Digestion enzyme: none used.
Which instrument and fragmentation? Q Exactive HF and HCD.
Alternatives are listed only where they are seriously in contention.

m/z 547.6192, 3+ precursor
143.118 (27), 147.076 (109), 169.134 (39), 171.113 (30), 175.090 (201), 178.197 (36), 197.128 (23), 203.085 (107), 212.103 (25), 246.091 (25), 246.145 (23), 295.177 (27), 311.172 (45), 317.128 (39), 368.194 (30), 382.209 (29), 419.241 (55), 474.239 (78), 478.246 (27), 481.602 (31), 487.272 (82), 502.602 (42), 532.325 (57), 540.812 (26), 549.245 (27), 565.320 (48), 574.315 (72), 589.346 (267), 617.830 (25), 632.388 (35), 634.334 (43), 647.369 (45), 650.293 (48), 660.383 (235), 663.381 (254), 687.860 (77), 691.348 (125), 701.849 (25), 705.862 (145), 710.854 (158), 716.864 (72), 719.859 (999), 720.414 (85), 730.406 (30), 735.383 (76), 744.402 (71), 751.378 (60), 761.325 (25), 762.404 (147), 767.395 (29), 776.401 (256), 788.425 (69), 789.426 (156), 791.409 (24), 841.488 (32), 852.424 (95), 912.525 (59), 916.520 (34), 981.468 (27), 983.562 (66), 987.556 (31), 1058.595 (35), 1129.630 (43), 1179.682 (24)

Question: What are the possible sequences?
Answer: RVYLGAETTRSM[+15.9949]GLA
Certainty: 0.99

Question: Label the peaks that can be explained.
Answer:
| m/z | ion |
|---|---|
| 143.118 | int. LG-CO |
| 171.113 | int. LG |
| 295.177 | b5(2+) |
| 419.241 | b3 |
| 532.325 | b4 |
| 574.315 | b10(2+) |
| 589.346 | b5 |
| 617.830 | b11(2+) |
| 632.388 | a6 |
| 660.383 | b6 |
| 691.348 | b12(2+) |
| 710.854 | b13-H2O(2+) |
| 719.859 | b13(2+) |
| 751.378 | y7 |
| 767.395 | b14-H2O(2+) |
| 776.401 | b14(2+) |
| 789.426 | b7 |
| 852.424 | y8 |
| 981.468 | y9 |
Looks chimeric with: AMNPVAAAKSKAGQAVQ (3+), giving y1 147.076, b2 203.085, y2 246.145, b3 317.128, y8 788.425, y9 916.520, y10 987.556, y11 1058.595, y12 1129.630